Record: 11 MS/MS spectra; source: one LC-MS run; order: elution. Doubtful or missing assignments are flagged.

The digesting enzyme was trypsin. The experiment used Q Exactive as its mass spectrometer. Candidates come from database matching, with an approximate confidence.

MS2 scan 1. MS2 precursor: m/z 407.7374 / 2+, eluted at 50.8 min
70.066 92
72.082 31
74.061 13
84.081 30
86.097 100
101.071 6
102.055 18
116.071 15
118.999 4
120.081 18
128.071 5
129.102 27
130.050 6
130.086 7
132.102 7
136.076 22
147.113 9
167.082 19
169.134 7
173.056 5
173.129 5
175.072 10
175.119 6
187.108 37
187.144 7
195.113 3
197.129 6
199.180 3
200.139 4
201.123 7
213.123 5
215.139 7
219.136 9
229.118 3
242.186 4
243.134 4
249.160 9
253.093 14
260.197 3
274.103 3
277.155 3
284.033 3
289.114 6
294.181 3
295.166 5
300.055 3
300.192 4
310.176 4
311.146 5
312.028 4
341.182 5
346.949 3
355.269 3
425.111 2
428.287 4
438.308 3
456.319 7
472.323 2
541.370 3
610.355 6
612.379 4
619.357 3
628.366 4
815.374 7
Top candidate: GDTIKLPA
Certainty: 70%
Lower-ranked matches: none close
Assignments:
imm(P): 70.066
imm(T): 74.061
imm(K-17): 84.081
imm(L/I): 86.097
b2: 173.056
y2: 187.108
b3: 274.103
y3: 300.192
IKL internal: 355.269
y4: 428.287
TIKL internal: 456.319
y5: 541.370
b6-18: 610.355
b6: 628.366

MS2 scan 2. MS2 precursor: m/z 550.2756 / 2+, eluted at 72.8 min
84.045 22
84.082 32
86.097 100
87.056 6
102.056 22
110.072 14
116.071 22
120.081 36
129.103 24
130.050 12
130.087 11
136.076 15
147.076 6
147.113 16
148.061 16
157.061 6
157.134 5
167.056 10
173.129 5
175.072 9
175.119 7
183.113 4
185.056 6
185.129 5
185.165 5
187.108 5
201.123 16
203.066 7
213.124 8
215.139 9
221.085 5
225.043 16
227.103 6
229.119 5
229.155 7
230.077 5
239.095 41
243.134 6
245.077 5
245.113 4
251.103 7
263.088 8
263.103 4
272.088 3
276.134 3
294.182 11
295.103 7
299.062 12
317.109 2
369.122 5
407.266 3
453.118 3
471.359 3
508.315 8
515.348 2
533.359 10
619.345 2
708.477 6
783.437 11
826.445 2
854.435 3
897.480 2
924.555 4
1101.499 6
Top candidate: SN(+0.98)NFQTLFK
Certainty: 90%
Lower-ranked matches: none close
Mods: deamidation on N2 | Elemental formula: C50H74N12O16 | Mass error: +1.9 ppm | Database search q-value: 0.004
Assignments:
imm(Q-17): 84.045
imm(K-17): 84.082
imm(L/I): 86.097
imm(N): 87.056
imm(F): 120.081
y1-18: 129.103
y1-17: 130.087
y1: 147.113
a2: 175.072
b2-18: 185.056
b2: 203.066
y2: 294.182
b3: 317.109
y3: 407.266
y4: 508.315
y5-17: 619.345
y6: 783.437
y7: 897.480

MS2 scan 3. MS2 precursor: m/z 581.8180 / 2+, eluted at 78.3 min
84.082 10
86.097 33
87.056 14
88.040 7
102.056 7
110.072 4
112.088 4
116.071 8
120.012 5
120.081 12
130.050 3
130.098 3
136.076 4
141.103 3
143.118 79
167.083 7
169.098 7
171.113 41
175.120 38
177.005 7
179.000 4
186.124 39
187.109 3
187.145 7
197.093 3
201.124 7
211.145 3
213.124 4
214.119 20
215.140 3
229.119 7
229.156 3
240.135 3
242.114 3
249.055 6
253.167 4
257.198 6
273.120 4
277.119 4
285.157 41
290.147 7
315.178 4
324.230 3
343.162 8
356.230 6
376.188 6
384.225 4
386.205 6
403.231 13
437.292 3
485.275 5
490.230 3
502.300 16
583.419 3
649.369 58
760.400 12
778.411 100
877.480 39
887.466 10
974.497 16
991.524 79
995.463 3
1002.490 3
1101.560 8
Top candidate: AVNVEFVLDR selected as M+1
Certainty: 99%
Lower-ranked matches: none close
Mods: none | Elemental formula: C52H84N14O16 | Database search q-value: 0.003
Assignments:
imm(L/I): 86.097
imm(N): 87.056
imm(D): 88.040
imm(E): 102.056
imm(R-17): 112.088
imm(F): 120.081
a2: 143.118
b2: 171.113
y1: 175.120
VN-28 internal: 186.124
VE-28 internal: 201.124
VN internal: 214.119
VE internal: 229.119
y2-17: 273.120
EF internal: 277.119
b3: 285.157
y2: 290.147
NVE internal: 343.162
a4: 356.230
VEF internal: 376.188
b4: 384.225
y3-17: 386.205
y3: 403.231
y4-17: 485.275
NVEF internal: 490.230
y4: 502.300
y5: 649.369
y6-18: 760.400
y6: 778.411
y7: 877.480
y8-17: 974.497
y8: 991.524

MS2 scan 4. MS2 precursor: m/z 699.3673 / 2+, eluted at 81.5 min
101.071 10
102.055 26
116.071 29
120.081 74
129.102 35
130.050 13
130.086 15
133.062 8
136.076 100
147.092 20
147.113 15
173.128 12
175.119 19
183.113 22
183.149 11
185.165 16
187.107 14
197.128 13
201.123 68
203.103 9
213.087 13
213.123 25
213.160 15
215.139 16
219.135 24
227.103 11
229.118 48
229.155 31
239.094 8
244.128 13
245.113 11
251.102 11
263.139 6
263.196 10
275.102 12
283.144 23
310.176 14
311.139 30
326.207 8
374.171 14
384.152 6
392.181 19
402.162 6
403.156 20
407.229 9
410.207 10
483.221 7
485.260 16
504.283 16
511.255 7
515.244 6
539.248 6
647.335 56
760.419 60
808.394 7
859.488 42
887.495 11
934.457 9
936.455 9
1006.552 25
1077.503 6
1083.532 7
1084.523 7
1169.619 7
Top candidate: unknown

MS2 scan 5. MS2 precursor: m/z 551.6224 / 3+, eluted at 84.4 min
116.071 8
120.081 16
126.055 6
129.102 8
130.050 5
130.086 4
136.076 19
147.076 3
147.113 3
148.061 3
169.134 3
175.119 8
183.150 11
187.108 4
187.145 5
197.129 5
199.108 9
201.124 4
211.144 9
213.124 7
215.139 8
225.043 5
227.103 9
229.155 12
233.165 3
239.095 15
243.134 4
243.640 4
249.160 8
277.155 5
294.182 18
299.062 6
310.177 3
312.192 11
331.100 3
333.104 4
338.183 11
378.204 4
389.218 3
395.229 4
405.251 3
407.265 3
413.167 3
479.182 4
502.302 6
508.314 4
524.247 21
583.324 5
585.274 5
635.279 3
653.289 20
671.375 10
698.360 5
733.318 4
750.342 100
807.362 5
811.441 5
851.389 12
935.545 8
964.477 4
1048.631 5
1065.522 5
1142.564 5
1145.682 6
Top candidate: IYTPLTITPEGEYR
Certainty: 99%
Lower-ranked matches: none close
Mods: none | Elemental formula: C76H117N17O24 | Mass error: -0.2 ppm | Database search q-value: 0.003
Assignments:
imm(Y): 136.076
y1: 175.119
PL-28 internal: 183.150
LT-28 internal: 187.145
LT-18 internal: 197.129
TP internal: 199.108
PL internal: 211.144
LT internal: 215.139
PE internal: 227.103
a2: 249.160
b2: 277.155
TPL-18 internal: 294.182
TPL internal: 312.192
y2: 338.183
b3: 378.204
PEGE internal: 413.167
y4: 524.247
y5-18: 635.279
y5: 653.289
b6-18: 671.375
y6-17: 733.318
y6: 750.342
y7: 851.389
y8: 964.477
y9: 1065.522

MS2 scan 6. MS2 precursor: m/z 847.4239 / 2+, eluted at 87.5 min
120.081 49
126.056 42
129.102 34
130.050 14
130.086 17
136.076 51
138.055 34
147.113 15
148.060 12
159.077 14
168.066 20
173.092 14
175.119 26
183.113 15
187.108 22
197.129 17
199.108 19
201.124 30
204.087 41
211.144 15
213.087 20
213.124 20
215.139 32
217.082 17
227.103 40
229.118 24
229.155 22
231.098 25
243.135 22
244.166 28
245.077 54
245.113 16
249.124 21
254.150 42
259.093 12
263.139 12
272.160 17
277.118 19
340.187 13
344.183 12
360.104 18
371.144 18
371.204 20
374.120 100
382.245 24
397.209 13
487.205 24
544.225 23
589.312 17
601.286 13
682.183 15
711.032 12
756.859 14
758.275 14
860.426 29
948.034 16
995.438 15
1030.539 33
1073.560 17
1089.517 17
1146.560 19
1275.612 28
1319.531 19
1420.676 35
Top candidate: GTIFENGIEAAFASHK selected as M+2
Certainty: 70%
Lower-ranked matches: none close
Assignments:
imm(F): 120.081
y1-18: 129.102
y1-17: 130.086
y1: 147.113
b2: 159.077
a3: 244.166
b3-18: 254.150
b3: 272.160
y3: 371.204
y5: 589.312
y8: 860.426
y10: 1030.539
y13: 1420.676

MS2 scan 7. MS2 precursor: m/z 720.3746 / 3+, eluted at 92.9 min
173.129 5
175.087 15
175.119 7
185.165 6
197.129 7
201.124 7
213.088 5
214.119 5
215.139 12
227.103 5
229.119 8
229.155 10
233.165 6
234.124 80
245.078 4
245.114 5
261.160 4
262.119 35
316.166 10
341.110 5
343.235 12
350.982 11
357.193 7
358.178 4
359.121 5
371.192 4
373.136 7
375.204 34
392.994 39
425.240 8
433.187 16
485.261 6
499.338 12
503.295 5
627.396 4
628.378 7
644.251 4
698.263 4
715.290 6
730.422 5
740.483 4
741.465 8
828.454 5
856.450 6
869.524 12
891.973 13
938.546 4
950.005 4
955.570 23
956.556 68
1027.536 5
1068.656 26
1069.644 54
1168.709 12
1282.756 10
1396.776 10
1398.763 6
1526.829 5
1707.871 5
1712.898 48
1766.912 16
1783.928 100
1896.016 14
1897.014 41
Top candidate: NFLAGEEDNVISQIQ(+0.98)RPVK selected as M+1
Certainty: 90%
Lower-ranked matches: none close
Mods: deamidation on Q15 | Elemental formula: C94H152N26O32
Assignments:
IS-28 internal: 173.129
PV internal: 197.129
IS internal: 201.124
NV internal: 214.119
y2-17: 229.155
FL-28 internal: 233.165
a2: 234.124
ED internal: 245.078
FL internal: 261.160
b2: 262.119
EDN-18 internal: 341.110
y3: 343.235
b3-18: 357.193
b3-17: 358.178
EDN internal: 359.121
QIQ(+0.98) internal: 371.192
b3: 375.204
y4: 499.338
y5: 628.378
y6: 741.465
y7: 869.524
y8-18: 938.546
y8: 956.556
y9: 1069.644
y10: 1168.709
y11: 1282.756
y13: 1526.829
y15: 1712.898
y16-17: 1766.912
y16: 1783.928
y17: 1897.014

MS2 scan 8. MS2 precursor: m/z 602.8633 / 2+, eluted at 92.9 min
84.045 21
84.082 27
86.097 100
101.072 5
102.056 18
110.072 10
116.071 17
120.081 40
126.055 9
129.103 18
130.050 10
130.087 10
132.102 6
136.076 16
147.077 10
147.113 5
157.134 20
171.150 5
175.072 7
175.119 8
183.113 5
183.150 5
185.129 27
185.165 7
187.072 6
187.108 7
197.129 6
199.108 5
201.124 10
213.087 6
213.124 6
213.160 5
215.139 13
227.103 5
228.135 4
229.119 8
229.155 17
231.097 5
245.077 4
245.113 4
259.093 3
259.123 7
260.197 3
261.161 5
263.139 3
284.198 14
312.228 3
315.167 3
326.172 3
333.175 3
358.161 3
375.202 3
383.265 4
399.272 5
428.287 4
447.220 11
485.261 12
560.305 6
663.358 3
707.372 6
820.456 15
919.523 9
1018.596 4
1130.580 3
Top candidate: AIVVLFINEGK selected as M+2
Certainty: 99%
Lower-ranked matches: none close
Mods: none | Elemental formula: C57H95N13O15 | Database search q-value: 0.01
Assignments:
imm(E-18): 84.045
imm(K-17): 84.082
imm(L/I): 86.097
imm(E): 102.056
imm(F): 120.081
y1-18: 129.103
y1-17: 130.087
y1: 147.113
a2: 157.134
b2: 185.129
IV-28 internal: 185.165
EG internal: 187.072
y2-17: 187.108
IV internal: 213.160
IN internal: 228.135
LF internal: 261.161
b3: 284.198
IVV internal: 312.228
y3-18: 315.167
y3: 333.175
FIN internal: 375.202
b4: 383.265
y4: 447.220
y5: 560.305
y6: 707.372
y7: 820.456
y8: 919.523
y9: 1018.596

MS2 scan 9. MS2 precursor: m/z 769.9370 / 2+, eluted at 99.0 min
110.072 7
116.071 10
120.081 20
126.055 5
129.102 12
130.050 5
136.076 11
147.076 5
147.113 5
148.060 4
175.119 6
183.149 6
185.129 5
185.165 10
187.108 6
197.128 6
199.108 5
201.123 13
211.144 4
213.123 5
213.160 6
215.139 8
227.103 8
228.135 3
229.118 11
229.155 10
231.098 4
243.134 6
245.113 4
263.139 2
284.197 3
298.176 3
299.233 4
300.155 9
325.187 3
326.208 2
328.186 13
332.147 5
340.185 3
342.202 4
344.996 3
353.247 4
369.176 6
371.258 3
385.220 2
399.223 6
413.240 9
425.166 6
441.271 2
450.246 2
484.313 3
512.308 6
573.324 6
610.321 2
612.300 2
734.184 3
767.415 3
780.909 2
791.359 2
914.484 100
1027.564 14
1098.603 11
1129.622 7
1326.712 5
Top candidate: VLDLAIPVNRPGQF
Certainty: 80%
Lower-ranked matches: none close
Assignments:
imm(F): 120.081
a2: 185.165
b2: 213.160
DLA internal: 300.155
b3: 328.186
LDL internal: 342.202
LDLA internal: 413.240
b4: 441.271
a5: 484.313
b5: 512.308
y8: 914.484
y9: 1027.564
y10: 1098.603
y12: 1326.712

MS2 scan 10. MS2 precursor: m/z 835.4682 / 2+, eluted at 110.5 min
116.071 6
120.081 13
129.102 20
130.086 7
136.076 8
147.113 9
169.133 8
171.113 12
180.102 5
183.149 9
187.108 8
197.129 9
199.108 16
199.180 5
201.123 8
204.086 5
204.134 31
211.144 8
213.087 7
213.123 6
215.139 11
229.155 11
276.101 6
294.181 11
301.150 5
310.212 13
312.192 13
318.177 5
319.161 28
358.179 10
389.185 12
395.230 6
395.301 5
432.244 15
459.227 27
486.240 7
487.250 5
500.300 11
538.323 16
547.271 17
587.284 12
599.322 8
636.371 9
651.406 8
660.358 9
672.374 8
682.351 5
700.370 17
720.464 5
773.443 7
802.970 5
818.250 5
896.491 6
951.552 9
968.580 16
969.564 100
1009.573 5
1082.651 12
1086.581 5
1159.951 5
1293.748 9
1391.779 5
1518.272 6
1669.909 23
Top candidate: TPLM(+15.99)QLPVLIDLN(+0.98)GK selected as M+1
Certainty: 90%
Lower-ranked matches: none close
Mods: oxidation on M4 and deamidation on N13 | Elemental formula: C75H129N17O23S
Assignments:
y1-18: 129.102
y1-17: 130.086
y1: 147.113
PV-28 internal: 169.133
a2: 171.113
PL-28 internal: 183.149
y2-17: 187.108
PV internal: 197.129
b2: 199.108
y2: 204.134
PL internal: 211.144
M(+15.99)Q internal: 276.101
b3-18: 294.181
y3-18: 301.150
LPV internal: 310.212
b3: 312.192
y3: 319.161
PLM(+15.99) internal: 358.179
LM(+15.99)Q internal: 389.185
b4-64: 395.230
y4: 432.244
b4: 459.227
PLM(+15.99)Q internal: 486.240
PVLID internal: 538.323
y5: 547.271
b5: 587.284
PLM(+15.99)QL internal: 599.322
b6-64: 636.371
PVLIDL internal: 651.406
y6: 660.358
a6: 672.374
b6: 700.370
y7: 773.443
p-64(2+): 802.970
b8: 896.491
y9-18: 951.552
y9: 969.564
b9: 1009.573
y10: 1082.651
y12-64: 1293.748

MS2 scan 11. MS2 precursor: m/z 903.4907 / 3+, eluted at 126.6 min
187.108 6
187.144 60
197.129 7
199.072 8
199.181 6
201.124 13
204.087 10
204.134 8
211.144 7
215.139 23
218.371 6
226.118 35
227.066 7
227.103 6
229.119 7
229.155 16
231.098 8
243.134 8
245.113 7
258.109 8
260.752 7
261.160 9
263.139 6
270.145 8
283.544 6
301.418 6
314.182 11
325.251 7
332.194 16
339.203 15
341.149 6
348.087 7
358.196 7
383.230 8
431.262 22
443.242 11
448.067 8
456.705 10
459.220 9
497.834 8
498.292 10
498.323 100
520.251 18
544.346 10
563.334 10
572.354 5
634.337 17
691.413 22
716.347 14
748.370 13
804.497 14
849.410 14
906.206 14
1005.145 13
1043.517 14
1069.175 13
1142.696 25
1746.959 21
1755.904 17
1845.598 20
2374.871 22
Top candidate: TIDPN(+0.98)GLHIPSFSPSPQLIFIVQGK selected as M+2
Certainty: 90%
Lower-ranked matches: none close
Mods: deamidation on N5 | Elemental formula: C126H196N30O36
Assignments:
y2-17: 187.108
a2: 187.144
b2-18: 197.129
y2: 204.134
b2: 215.139
y3-18: 314.182
y3: 332.194
PQL internal: 339.203
y4: 431.262
PN(+0.98)GLH internal: 520.251
y5: 544.346
y10-17(2+): 563.334
y6: 691.413
y7: 804.497
b8: 849.410
y10: 1142.696